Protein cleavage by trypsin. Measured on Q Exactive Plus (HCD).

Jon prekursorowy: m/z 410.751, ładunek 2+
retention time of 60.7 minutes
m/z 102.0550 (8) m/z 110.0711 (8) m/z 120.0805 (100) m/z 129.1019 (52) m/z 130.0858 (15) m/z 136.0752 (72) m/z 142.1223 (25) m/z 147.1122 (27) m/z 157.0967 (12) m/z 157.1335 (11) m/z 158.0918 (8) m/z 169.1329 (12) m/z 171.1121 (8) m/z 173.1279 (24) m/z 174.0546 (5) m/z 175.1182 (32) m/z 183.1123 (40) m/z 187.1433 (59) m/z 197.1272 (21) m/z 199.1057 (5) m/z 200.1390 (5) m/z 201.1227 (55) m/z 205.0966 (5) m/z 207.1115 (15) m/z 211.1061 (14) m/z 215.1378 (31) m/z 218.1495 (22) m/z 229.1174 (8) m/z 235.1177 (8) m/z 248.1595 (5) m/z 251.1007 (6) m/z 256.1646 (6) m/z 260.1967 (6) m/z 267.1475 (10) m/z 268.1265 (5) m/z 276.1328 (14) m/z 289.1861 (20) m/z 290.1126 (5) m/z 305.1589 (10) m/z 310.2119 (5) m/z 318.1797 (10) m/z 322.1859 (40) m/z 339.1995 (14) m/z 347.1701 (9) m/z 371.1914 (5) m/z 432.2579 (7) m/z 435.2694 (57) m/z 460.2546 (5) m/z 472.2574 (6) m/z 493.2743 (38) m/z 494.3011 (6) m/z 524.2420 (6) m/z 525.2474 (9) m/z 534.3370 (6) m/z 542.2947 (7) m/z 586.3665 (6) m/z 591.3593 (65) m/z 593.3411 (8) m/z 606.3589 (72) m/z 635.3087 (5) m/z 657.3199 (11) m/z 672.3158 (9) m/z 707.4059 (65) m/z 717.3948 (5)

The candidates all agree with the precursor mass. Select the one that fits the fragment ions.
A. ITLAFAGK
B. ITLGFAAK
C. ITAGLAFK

ITLGFAAK, option B. Number of matched b and y ions: 5 for A, 7 for B and 4 for C.

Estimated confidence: 0.99
Peaks accounted for: 120.0805 imm(F), 606.3589 y(6), 707.4059 y(7), 187.1433 a(2), 201.1227 y(2)-NH3, 129.1019 y(1)-H2O, 493.2743 y(5), 215.1378 b(2), 147.1122 y(1), 218.1495 y(2), 197.1272 b(2)-H2O, 289.1861 y(3), 130.0858 y(1)-NH3, 276.1328 int. GFA, 318.1797 int. LGF, 347.1701 int. GFAA, 171.1121 int. LG, 205.0966 int. GF, 310.2119 b(3)-H2O, 200.1390 y(2)-H2O